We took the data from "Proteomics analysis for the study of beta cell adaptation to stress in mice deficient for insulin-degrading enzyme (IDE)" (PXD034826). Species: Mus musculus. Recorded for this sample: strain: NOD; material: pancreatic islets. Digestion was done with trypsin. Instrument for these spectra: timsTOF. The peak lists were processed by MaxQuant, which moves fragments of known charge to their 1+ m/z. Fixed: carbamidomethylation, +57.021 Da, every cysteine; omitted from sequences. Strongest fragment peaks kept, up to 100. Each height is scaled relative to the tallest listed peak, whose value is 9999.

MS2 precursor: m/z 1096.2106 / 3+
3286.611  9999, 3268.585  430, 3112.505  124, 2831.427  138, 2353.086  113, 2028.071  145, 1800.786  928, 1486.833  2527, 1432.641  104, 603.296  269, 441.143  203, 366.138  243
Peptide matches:
1) IPEDEIWQPEPESLDVPARPITSTFLER with a sodium ion in place of a proton (+21.982 Da) (unlocalised), probability 40%
2) something unlisted, probability 60%
Precursor neutral mass: 3285.610 Da
Labelled peaks: 1486.833 y(13) | 1800.786 b(15) | 2028.071 y(18) | 3112.505 b(27) | 3286.611 p